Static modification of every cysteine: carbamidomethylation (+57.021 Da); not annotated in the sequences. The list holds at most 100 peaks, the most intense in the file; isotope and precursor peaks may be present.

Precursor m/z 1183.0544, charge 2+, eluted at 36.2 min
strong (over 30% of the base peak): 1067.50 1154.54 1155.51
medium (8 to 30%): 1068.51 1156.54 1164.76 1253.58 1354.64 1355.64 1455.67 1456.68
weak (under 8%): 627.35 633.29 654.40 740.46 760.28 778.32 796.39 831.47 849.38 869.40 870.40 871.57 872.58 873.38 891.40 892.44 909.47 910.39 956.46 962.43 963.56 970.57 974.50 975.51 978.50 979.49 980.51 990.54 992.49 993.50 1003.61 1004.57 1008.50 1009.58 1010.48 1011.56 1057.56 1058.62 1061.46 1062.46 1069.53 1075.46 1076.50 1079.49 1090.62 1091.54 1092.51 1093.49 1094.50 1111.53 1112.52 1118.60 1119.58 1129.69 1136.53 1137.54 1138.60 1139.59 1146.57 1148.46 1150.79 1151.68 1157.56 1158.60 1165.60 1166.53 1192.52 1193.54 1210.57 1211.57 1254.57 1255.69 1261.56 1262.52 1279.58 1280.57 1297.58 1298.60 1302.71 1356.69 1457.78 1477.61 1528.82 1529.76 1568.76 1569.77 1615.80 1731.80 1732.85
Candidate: TQEYNNSPEGSSTVMLQLNPR
Probability correct: 70%
Runners-up: TTTDSISYSTPSLTSAVTTTETT [10%]
Another sequence also explains some of the peaks.
Peak labels, taking the likeliest candidate: y5+ (627.35), y7+ (871.57), y14+ (1528.82), y7+ iso1 (872.58), y14+ iso1 (1529.76)

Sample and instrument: Sample details: run type: standard; material: synthetic tryptic peptide pool. Instrument = Orbitrap Fusion ETD; fragmentation = CID. Fragment masses are of low resolution, good to about 0.5 m/z. No biological sample was used; the peptides were synthesised.